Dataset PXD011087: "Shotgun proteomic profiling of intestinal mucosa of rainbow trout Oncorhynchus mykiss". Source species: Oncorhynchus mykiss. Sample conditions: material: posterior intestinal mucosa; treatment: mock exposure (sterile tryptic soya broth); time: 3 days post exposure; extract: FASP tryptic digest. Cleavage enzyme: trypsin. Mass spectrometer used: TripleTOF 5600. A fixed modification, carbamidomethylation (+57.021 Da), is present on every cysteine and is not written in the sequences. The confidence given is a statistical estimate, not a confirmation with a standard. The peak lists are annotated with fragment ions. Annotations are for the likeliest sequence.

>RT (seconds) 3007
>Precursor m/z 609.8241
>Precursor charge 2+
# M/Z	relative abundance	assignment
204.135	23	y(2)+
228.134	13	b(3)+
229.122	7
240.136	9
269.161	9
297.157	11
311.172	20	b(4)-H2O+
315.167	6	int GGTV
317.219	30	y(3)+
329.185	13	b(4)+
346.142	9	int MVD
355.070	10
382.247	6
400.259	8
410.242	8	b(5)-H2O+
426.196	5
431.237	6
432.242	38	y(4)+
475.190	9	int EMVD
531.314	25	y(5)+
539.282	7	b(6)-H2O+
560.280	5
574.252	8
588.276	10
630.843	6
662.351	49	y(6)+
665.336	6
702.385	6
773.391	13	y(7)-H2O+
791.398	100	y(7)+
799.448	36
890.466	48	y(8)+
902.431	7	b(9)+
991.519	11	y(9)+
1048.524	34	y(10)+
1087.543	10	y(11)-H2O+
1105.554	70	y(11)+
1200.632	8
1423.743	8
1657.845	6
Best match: LGGTVEMVDIGK (0.99)
Modified residues: none | Elemental formula: C52H91N13O18S | Theoretical neutral mass: 1217.6326 Da | Explained intensity: 76% | Backbone bonds with an ion: 10 of 11 | Order not shown by the fragments: G11-K12